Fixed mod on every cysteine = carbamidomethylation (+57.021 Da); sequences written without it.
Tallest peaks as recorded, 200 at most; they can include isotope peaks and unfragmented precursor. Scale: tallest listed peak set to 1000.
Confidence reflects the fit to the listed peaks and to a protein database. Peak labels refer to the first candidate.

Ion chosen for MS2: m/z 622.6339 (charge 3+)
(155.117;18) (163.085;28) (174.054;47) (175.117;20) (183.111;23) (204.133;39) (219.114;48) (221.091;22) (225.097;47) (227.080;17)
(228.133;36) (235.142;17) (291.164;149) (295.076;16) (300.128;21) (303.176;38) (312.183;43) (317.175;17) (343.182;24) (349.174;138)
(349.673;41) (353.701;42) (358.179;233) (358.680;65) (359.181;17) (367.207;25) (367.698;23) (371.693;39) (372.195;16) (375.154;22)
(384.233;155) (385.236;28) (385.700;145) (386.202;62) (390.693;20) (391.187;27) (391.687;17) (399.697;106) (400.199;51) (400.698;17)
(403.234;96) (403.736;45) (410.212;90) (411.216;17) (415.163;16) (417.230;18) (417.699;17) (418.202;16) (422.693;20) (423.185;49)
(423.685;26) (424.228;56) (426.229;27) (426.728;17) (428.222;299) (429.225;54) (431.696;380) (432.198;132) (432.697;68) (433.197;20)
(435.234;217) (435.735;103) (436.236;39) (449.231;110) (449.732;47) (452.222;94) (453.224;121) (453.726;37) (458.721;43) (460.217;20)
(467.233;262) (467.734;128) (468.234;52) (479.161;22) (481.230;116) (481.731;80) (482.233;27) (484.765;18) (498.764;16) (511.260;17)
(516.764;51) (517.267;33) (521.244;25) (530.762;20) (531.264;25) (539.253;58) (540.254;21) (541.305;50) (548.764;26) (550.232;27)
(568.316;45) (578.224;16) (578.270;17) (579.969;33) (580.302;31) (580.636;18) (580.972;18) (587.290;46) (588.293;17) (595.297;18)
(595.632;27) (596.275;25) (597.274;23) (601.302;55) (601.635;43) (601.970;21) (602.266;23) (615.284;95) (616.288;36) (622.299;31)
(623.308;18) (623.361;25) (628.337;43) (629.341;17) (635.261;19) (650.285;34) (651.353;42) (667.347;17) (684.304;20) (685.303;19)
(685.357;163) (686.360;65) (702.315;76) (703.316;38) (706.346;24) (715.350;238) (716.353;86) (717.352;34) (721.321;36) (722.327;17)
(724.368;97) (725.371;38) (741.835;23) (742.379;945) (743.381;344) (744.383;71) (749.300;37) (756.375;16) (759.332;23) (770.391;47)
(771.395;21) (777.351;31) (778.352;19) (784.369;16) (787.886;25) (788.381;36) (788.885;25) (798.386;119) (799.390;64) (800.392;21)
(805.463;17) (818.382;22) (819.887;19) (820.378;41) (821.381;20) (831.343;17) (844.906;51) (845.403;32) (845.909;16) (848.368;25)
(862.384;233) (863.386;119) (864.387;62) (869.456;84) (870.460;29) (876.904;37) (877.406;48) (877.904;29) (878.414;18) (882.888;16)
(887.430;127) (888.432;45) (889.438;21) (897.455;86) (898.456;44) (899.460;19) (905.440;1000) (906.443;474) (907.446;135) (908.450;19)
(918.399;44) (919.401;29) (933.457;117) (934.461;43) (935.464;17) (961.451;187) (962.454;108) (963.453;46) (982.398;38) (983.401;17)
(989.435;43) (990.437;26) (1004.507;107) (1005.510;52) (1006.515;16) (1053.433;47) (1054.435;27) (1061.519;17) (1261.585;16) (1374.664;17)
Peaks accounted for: 204.13 -> y2+; 221.09 -> YG internal; 225.10 -> HS internal; 228.13 -> b2+; 291.16 -> y3+; 295.08 -> M(+15.99)M(+15.99) internal; 343.18 -> y7++; 349.17 -> b6-H2O++; 349.67 -> b6-H2O++ iso1; 358.18 -> b6++; 358.68 -> b6++ iso1; 359.18 -> b6++ iso2; 367.21 -> b3-NH3+; 371.69 -> y8++; 372.20 -> y8++ iso1; 384.23 -> b3+; 385.24 -> b3+ iso1; 410.21 -> y4-H2O+; 411.22 -> y4-H2O+ iso1; 422.69 -> b7-H2O++; 423.19 -> b7-NH3++; 423.69 -> b7-NH3++ iso1; 428.22 -> y4+; 429.23 -> y4+ iso1; 431.70 -> b7++; 432.20 -> b7++ iso1; 432.70 -> b7++ iso2; 433.20 -> b7++ iso3; 453.22 -> y9++; 453.73 -> y9++ iso1; 479.16 -> PSM(+15.99)M(+15.99) internal; 481.23 -> b8++; 481.73 -> b8++ iso1; 482.23 -> b8++ iso2; 541.31 -> y5+; 568.32 -> b5+; 578.22 -> PSM(+15.99)M(+15.99)V internal; 601.30 -> prec-CH4SO+++; 601.64 -> prec-CH4SO+++ iso1; 601.97 -> prec-CH4SO+++ iso2; 628.34 -> y6+; 629.34 -> y6+ iso1; 651.35 -> b6-CH4SO+; 667.35 -> y7-H2O+; 684.30 -> y13-H2O++; 685.36 -> y7+; 686.36 -> y7+ iso1; 715.35 -> b6+; 716.35 -> b6+ iso1; 717.35 -> b6+ iso2; 724.37 -> y8-H2O+; 725.37 -> y8-H2O+ iso1; 741.84 -> y14++; 742.38 -> y8+; 743.38 -> y8+ iso1; 744.38 -> y8+ iso2; 787.89 -> y15-CH4SO++; 788.38 -> y15-CH4SO++ iso1; 788.89 -> y15-CH4SO++ iso2; 798.39 -> b7-CH4SO+; 799.39 -> b7-CH4SO+ iso1; 800.39 -> b7-CH4SO+ iso2; 819.89 -> y15++; 844.91 -> y16-CH4SO++; 845.40 -> y16-CH4SO++ iso1; 845.91 -> y16-CH4SO++ iso2; 862.38 -> b7+; 863.39 -> b7+ iso1; 864.39 -> b7+ iso2; 876.90 -> y16++; 877.41 -> y16++ iso1; 877.90 -> y16++ iso2; 887.43 -> y9-H2O+; 888.43 -> y9-H2O+ iso1; 889.44 -> y9-H2O+ iso2; 897.46 -> b8-CH4SO+; 898.46 -> b8-CH4SO+ iso1; 899.46 -> b8-CH4SO+ iso2; 905.44 -> y9+; 906.44 -> y9+ iso1; 907.45 -> y9+ iso2; 908.45 -> y9+ iso3; 933.46 -> a8+; 934.46 -> a8+ iso1; 935.46 -> a8+ iso2; 961.45 -> b8+; 962.45 -> b8+ iso1; 963.45 -> b8+ iso2; 1004.51 -> y10+; 1005.51 -> y10+ iso1; 1006.52 -> y10+ iso2; 1261.59 -> b12-CH4SO+
Leading candidate: LNRPSM(+15.99)M(+15.99)VYGGSIHSGK, probability 0.99
Mods: oxidation on M6 and oxidation on M7; Elemental formula: C78H128N24O25S2; Calculated mass: 1864.8924 Da; Error: -6.7 ppm; Share of listed intensity explained: 68%; Source protein: Dihydroxy-acid dehydratase (ilvD, A5FFY6); Species: Flavobacterium johnsoniae; Stretches of unproven order: P4-S5, G16-K17

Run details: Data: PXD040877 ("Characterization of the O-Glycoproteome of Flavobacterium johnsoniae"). The origin of the sample is Flavobacterium johnsoniae UW101. Sample details: strain: UW101; material: soluble fraction; extract: SDS-PAGE gel bands, trypsin digest. The peptides come from proteins digested with trypsin. Source instrument: Orbitrap Fusion Lumos.